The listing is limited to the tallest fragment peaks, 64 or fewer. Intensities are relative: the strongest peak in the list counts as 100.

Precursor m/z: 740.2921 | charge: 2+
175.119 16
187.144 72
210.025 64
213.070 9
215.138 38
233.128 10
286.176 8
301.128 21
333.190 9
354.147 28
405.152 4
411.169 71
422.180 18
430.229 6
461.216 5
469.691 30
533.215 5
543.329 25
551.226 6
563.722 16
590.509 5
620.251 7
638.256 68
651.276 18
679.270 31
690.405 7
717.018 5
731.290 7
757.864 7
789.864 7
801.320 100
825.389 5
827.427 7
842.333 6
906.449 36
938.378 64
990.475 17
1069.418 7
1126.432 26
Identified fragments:
y1 175.119
y3 422.180
y4 551.226
y5 638.256
y6 801.320
y7 938.378
y7++ 469.691
y8 1069.418
y9 1126.432
y9++ 563.722
b3 354.147
b4 411.169
b6 679.270
b7 842.333
y3-NH3 405.152
y4-H2O 533.215
y5-H2O 620.251
a2 213.070
a6 651.276
parent-H2O++ 731.290
internal HY 301.128
Peptide matches:
- C[+39.9949]PIGMHYSEC[+57.0215]SR, 70%
Neutral mass: 1478.570 Da

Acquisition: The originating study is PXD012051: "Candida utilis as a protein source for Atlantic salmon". The specimen is from Salmo salar. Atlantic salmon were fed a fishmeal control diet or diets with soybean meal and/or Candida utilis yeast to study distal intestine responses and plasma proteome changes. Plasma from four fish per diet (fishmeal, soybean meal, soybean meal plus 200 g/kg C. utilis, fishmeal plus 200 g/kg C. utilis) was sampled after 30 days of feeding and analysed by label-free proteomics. The sample: material: blood plasma. The proteins underwent trypsin digestion. Instrument for these spectra: Q Exactive.